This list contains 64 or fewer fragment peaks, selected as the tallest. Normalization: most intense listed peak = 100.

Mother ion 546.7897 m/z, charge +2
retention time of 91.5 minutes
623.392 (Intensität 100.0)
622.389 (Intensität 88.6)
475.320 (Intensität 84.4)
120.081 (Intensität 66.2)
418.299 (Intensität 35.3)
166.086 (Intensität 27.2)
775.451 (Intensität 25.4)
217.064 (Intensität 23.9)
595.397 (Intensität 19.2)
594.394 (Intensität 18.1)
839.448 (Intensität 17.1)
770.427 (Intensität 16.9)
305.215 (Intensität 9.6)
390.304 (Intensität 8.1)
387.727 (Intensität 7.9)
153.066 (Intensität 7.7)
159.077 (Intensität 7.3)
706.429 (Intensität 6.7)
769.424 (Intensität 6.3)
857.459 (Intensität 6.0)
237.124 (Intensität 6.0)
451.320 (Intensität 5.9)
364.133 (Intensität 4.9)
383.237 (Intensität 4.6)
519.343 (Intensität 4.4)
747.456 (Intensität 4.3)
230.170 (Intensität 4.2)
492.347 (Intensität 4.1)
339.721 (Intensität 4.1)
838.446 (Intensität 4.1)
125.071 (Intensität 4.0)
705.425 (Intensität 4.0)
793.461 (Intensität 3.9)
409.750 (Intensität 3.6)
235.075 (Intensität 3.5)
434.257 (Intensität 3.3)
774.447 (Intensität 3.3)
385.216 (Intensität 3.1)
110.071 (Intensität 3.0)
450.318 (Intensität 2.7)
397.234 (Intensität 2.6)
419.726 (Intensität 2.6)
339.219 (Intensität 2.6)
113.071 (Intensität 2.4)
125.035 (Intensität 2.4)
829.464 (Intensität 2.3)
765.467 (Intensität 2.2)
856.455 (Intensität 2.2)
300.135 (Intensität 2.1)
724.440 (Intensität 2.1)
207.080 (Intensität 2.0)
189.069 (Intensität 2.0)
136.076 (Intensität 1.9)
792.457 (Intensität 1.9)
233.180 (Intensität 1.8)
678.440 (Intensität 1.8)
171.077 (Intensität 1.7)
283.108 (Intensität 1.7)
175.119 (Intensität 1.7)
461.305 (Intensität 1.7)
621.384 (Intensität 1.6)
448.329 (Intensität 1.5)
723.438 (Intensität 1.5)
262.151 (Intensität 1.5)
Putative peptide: [+304.2071]-LGFM[+15.9949]SAF - near certain
Calculated mass: 1091.5646 Da | Error: +0.2 ppm | Matched intensity: 56% | Backbone bonds with an ion: 6 of 6 | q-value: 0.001 | Protein: Dihydrolipoyllysine-residue succinyltransferase component of 2-oxoglutarate dehydrogenase complex, mitochondrial (Dlst, Q01205) | Location: 279-285 | Observed mass: 1091.565 Da | Cleavage: one end was not made by the enzyme | Residues whose order the peaks leave open: none
Fragment assignments:
* 166.086 = y1+
* 237.124 = y2+
* 418.299 = b1+
* 475.320 = b2+
* 622.389 = b3+
* 769.424 = b4+
* 856.455 = b5+
* 705.425 = b4-CH4SO+
* 792.457 = b5-CH4SO+
* 838.446 = b5-H2O+
* 390.304 = a1+
* 594.394 = a3+
* 159.077 = internal SA
* 207.080 = internal M[+15.9949]S-CO
* 217.064 = internal M[+15.9949]S-H2O
* 235.075 = internal M[+15.9949]S
* 120.081 = imm. F
* 305.215 = intact tag

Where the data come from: The sample material stems from Rattus norvegicus. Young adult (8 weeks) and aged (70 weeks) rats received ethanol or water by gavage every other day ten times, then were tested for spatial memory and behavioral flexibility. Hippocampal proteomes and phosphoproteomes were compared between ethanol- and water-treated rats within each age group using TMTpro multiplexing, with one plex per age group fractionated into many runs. The sample: material: hippocampus; time: young adult (8 weeks old at start); tmt mix: ethanol gavage and water gavage rats; fraction: 11. enzyme=trypsin. Data acquired on Q Exactive HF.